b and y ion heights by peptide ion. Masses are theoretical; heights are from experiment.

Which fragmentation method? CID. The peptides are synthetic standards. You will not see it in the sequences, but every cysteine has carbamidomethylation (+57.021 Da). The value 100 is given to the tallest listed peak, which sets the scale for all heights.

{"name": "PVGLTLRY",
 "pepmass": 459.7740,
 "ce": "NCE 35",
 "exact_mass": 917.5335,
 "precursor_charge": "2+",
 "mz": [182.081, 197.128, 254.150, 338.182, 367.234, 369.237, 451.266, 552.314, 665.398, 722.420, 821.488],
 "rel": [6, 20, 6, 2, 10, 16, 16, 26, 5, 100, 8],
 "ann": ["y1", "b2", "b3", "y2", "b4", "b7²⁺", "y3", "y4", "y5", "y6", "y7"]}

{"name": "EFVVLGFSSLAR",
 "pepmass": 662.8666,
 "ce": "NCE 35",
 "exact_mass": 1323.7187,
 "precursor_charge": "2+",
 "mz": [246.156, 277.118, 359.240, 376.187, 446.272, 475.255, 524.811, 533.304, 588.339, 598.345, 645.361, 680.373, 737.394, 792.429, 850.478, 879.461, 949.547, 966.493, 1048.615, 1079.577, 1150.614],
 "rel": [4, 5, 6, 12, 16, 14, 3, 25, 36, 1, 15, 22, 100, 8, 45, 14, 23, 2, 7, 3, 5],
 "ann": ["y2", "b2", "y3", "b3", "y4", "b4", "y10²⁺", "y5", "b5", "y11²⁺", "b6", "y6", "y7", "b7", "y8", "b8", "y9", "b9", "y10", "b10", "b11"]}

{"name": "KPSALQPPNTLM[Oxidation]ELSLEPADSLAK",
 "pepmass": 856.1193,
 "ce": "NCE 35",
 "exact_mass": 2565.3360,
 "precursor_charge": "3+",
 "mz": [313.187, 384.224, 410.240, 418.266, 472.258, 497.308, 533.293, 572.316, 574.327, 604.330, 625.367, 636.838, 647.845, 701.383, 710.355, 712.366, 722.420, 766.897, 768.908, 812.424, 817.421, 819.472, 830.425, 868.966, 874.443, 922.969, 933.515, 943.509, 971.496, 1017.532, 1030.542, 1034.563, 1035.525, 1075.046, 1118.562, 1127.585, 1143.626, 1147.647, 1171.101, 1175.104, 1210.623, 1219.628, 1272.668, 1294.682, 1419.704],
 "rel": [1, 1, 1, 3, 2, 17, 3, 2, 4, 2, 58, 1, 8, 100, 8, 18, 3, 6, 37, 42, 6, 8, 80, 6, 2, 4, 66, 37, 71, 5, 53, 3, 4, 6, 2, 6, 10, 8, 4, 4, 4, 3, 6, 2, 5],
 "ann": ["b3", "b4", "b8²⁺", "y4", "y9²⁺", "b5", "y5", "y11²⁺", "b11²⁺", "y6", "b6", "y12²⁺", "b12²⁺", "y7", "y13²⁺", "b13²⁺", "b7", "y14²⁺", "b14²⁺", "b15²⁺", "y15²⁺", "b8", "y8", "b16²⁺", "y16²⁺", "y17²⁺", "b9", "y9", "y18²⁺", "b19²⁺", "y10", "b10", "y19²⁺", "b20²⁺", "b21²⁺", "y21²⁺", "y11", "b11", "y22²⁺", "b22²⁺", "b23²⁺", "y23²⁺", "y12", "b12", "y13"]}

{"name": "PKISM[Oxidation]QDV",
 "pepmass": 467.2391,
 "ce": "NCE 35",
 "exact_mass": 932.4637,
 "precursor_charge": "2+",
 "mz": [226.155, 233.113, 339.239, 351.186, 361.172, 408.700, 418.713, 426.271, 508.207, 573.307, 595.239, 701.365, 708.323, 816.392, 836.418],
 "rel": [17, 8, 9, 2, 7, 100, 6, 18, 5, 10, 5, 13, 15, 14, 3],
 "ann": ["b2", "y2", "b3", "b6²⁺", "y3", "b7²⁺", "y7²⁺", "b4", "y4", "b5", "y5", "b6", "y6", "b7", "y7"]}

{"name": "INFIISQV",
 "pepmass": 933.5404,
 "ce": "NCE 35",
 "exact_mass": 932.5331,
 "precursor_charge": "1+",
 "mz": [333.177, 375.203, 446.261, 488.287, 559.345, 601.371, 688.403, 706.413, 816.461, 820.456],
 "rel": [2, 44, 12, 73, 6, 73, 19, 11, 100, 1],
 "ann": ["y3", "b3", "y4", "b4", "y5", "b5", "b6", "y6", "b7", "y7"]}

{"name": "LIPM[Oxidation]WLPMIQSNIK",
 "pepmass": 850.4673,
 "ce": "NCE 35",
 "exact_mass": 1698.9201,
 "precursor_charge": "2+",
 "mz": [589.330, 737.383, 770.427, 930.508, 1043.592, 1229.671],
 "rel": [1, 100, 3, 7, 1, 1],
 "ann": ["y5", "y12²⁺", "b6", "y8", "y9", "y10"]}

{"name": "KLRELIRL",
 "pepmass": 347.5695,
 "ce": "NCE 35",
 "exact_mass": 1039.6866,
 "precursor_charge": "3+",
 "mz": [322.211, 400.261, 401.287, 456.803],
 "rel": [4, 15, 7, 100],
 "ann": ["y5²⁺", "y6²⁺", "y3", "y7²⁺"]}

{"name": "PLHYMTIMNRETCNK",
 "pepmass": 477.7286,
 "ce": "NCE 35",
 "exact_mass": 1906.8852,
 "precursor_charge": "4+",
 "mz": [147.113, 211.144, 256.137, 261.156, 307.812, 321.657, 326.142, 348.203, 351.492, 372.181, 389.187, 404.193, 419.879, 421.186, 422.869, 428.723, 461.214, 462.893, 466.549, 494.243, 496.576, 511.266, 520.904, 522.234, 526.734, 551.265, 566.590, 583.276, 587.934, 604.285, 629.315, 633.800, 642.307, 651.277, 693.836, 699.320, 743.354, 744.360, 780.852, 807.378, 824.376, 856.439],
 "rel": [2, 1, 4, 3, 15, 8, 1, 12, 1, 6, 3, 5, 8, 14, 7, 2, 15, 7, 11, 1, 3, 15, 6, 5, 56, 2, 4, 31, 3, 10, 4, 100, 9, 5, 1, 11, 8, 5, 5, 2, 1, 3],
 "ann": ["y1", "b2", "b4²⁺", "y2", "y7³⁺", "b5²⁺", "y5²⁺", "b3", "y8³⁺", "b6²⁺", "y9³⁺", "y6²⁺", "b10³⁺", "y3", "y10³⁺", "b7²⁺", "y7²⁺", "b11³⁺", "y11³⁺", "b8²⁺", "b12³⁺", "b4", "y12³⁺", "y4", "y8²⁺", "b9²⁺", "y13³⁺", "y9²⁺", "b14³⁺", "y14³⁺", "b10²⁺", "y10²⁺", "b5", "y5", "b11²⁺", "y11²⁺", "b6", "b12²⁺", "y12²⁺", "y6", "b13²⁺", "b7"]}

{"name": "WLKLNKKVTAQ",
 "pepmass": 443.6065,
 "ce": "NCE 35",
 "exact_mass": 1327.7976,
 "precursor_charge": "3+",
 "mz": [147.076, 218.114, 271.178, 273.666, 300.171, 319.161, 337.713, 392.247, 394.735, 418.230, 451.277, 456.295, 505.829, 515.324, 541.350, 546.325, 556.353, 571.866, 591.872, 655.393, 674.420],
 "rel": [17, 2, 2, 2, 4, 2, 2, 3, 22, 3, 8, 2, 22, 19, 4, 7, 19, 30, 100, 1, 2],
 "ann": ["y1", "y2", "b4²⁺", "y5²⁺", "b2", "y3", "y6²⁺", "b6²⁺", "y7²⁺", "y4", "y8²⁺", "b7²⁺", "b8²⁺", "y9²⁺", "b4", "y5", "b9²⁺", "y10²⁺", "b10²⁺", "b5", "y6"]}